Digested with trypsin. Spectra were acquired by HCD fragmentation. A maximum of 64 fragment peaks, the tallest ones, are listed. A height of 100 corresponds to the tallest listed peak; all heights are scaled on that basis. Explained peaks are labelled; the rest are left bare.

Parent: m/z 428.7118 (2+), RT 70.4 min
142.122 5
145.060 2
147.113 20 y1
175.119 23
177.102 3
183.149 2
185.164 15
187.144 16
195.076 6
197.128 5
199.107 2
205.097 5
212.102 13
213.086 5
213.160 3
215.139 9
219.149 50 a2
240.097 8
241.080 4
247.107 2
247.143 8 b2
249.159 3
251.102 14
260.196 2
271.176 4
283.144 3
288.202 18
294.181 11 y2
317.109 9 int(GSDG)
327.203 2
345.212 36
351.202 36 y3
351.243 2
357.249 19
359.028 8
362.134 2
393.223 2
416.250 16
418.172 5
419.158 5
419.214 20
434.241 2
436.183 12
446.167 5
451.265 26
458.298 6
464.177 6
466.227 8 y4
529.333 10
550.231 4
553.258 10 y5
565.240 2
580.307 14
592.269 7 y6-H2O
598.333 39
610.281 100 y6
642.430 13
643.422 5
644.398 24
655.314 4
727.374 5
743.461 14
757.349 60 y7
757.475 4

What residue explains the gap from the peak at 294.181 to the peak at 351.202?
Gap: 57.021 | Match: glycine (G) | Residue mass: 57.021

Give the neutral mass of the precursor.
In daltons, 855.409, from (m/z − 1.00728) × 2.

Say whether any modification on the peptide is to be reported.
No modification to report.

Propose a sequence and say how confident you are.
1. VFGSDGFK (0.99)
Another precursor seems to contribute: VLSVTPIK/2 at m/z 428.78, with 213.16 is b2; 260.20 is y2; 357.25 is y3; 458.30 is y4; 644.40 is y6; 757.48 is y7